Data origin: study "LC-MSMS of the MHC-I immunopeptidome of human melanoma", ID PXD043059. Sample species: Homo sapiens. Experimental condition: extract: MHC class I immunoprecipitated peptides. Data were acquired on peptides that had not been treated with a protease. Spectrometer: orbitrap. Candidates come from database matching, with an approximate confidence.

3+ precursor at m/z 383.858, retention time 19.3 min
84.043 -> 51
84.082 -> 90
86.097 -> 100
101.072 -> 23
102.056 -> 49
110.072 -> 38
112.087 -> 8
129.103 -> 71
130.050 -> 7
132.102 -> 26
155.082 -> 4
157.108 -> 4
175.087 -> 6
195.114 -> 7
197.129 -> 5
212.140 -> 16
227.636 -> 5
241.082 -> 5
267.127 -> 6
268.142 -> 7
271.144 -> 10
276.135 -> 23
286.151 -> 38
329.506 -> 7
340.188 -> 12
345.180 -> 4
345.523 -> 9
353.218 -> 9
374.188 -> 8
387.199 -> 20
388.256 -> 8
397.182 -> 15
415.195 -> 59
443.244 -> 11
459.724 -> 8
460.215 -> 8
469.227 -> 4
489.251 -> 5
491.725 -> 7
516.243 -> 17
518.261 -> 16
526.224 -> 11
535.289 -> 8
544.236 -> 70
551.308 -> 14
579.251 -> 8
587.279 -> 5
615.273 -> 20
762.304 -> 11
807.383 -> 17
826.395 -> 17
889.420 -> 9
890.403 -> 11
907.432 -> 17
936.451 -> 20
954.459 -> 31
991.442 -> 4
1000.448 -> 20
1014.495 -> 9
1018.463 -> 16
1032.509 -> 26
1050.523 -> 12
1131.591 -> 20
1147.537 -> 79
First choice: REEEAM[Oxidation]KQI [confident, 99%]
PTMs: oxidation on M6; Formula: C46H80N14O18S; Backbone bonds with an ion: 7 of 8; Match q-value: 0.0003; Protein match: 5'-deoxynucleotidase HDDC2 (HDDC2, Q7Z4H3); Residues: 101-109; Species: Homo sapiens; Observed mass: 1148.552 Da
Peak assignments: [(86.097, "imm(L/I)"), (84.082, "imm(K-NH3)"), (544.236, "b4"), (415.195, "b3"), (102.056, "imm(E)"), (286.151, "b2"), (954.459, "b8-CH4SO"), (132.102, "y1"), (101.072, "imm(Q)"), (387.199, "a3"), (615.273, "b5"), (1000.448, "b8-H2O"), (516.243, "a4"), (1018.463, "b8"), (518.261, "y4-NH3"), (397.182, "b3-H2O"), (526.224, "b4-H2O"), (762.304, "b6"), (890.403, "b7"), (112.087, "imm(R-NH3)"), (388.256, "y3"), (535.289, "y4"), (268.142, "b2-H2O"), (587.279, "a5")]